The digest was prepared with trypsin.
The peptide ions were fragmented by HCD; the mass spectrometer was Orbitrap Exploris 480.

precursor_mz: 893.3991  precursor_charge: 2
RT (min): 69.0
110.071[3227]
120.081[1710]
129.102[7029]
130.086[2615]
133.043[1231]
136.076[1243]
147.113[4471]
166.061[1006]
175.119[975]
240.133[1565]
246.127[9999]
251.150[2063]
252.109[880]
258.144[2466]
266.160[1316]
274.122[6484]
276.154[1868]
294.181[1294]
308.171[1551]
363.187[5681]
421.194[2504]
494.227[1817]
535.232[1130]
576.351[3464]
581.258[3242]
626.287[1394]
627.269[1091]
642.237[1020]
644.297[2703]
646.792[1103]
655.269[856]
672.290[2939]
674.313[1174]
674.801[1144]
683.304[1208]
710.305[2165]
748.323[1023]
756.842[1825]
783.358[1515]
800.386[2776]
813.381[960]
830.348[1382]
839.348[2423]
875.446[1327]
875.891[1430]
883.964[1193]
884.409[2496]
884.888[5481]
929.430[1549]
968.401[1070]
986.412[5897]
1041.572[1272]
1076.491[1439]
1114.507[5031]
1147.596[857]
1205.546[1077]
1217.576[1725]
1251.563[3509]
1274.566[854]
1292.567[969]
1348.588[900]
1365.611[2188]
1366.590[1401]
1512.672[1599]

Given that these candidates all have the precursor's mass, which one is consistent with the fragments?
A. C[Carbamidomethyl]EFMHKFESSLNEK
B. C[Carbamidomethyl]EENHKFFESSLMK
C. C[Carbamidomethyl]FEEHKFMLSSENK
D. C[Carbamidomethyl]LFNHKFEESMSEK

Answer: D, C[Carbamidomethyl]LFNHKFEESMSEK. A count of matched b and y ions gives 3 for A, 2 for B, 2 for C and 25 for D.

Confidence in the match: 0.99
Identified fragments: immonium H (110.071) | immonium F (120.081) | y1-H2O+ (129.102) | y1-NH3+ (130.086) | a1+ (133.043) | y1+ (147.113) | a2+ (246.127) | NH internal (252.109) | y2-H2O+ (258.144) | HK internal (266.160) | b2+ (274.122) | y2+ (276.154) | y3+ (363.187) | b3+ (421.194) | y4+ (494.227) | b4+ (535.232) | y5+ (581.258) | y10++ (626.287) | a5+ (644.297) | b10++ (646.792) | b5-NH3+ (655.269) | b5+ (672.290) | y11-NH3++ (674.801) | y11++ (683.304) | y6+ (710.305) | y12-NH3++ (748.323) | y12++ (756.842) | b6-NH3+ (783.358) | b6+ (800.386) | y13++ (813.381) | y7+ (839.348) | prec-NH3++ (884.888) | y8-H2O+ (968.401) | y8+ (986.412) | b8+ (1076.491) | y9+ (1114.507) | b9+ (1205.546) | y10+ (1251.563) | b10-H2O+ (1274.566) | b10+ (1292.567) | y11-NH3+ (1348.588) | y11+ (1365.611) | y12+ (1512.672)